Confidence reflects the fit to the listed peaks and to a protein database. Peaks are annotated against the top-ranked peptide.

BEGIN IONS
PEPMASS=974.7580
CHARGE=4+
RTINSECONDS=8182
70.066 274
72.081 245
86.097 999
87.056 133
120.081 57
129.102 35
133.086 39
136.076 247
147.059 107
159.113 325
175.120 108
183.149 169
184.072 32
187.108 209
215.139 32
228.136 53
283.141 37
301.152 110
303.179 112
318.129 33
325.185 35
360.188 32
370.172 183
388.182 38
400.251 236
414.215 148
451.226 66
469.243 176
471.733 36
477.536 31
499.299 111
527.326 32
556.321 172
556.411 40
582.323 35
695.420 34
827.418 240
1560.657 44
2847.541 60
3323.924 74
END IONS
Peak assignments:
| m/z | ion |
|---|---|
| 175.120 | y1 |
| 303.179 | y2 |
| 499.299 | y4 |
| 556.321 | y5 |
| 827.418 | y7 |
| 414.215 | y7 2+ |
| 187.108 | b2 |
| 301.152 | b3 |
| 388.182 | b4 |
| 283.141 | b3-H2O |
| 370.172 | b4-H2O |
| 469.243 | b5-H2O |
| 582.323 | b6-H2O |
| 695.420 | b7-H2O |
| 159.113 | a2 |
| 360.188 | a4 |
| 215.139 | int. TI |
| 228.136 | int. LN |
| 318.129 | int. TTD |
| 325.185 | int. LNP |
| 70.066 | imm(P) |
| 72.081 | imm(V) |
| 86.097 | imm(L/I) |
| 87.056 | imm(N) |
| 120.081 | imm(F) |
| 136.076 | imm(Y) |
Rank 1: SVNSVLLFTILNPIYSITTDVLYTIC[Propionamide]NPC[Propionamide]GPVQR
P(correct): 60%

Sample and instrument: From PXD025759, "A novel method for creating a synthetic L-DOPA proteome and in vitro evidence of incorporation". The sample analysed here came from Homo sapiens. Experimental condition: strain: SH-SY5Y; material: cell lysate tryptic digest (pooled, untreated cells); treatment: tyrosinase conversion; dose: tyrosinase:peptide 1:1. The enzyme used for digestion was trypsin. The mass spectrometer was Q Exactive.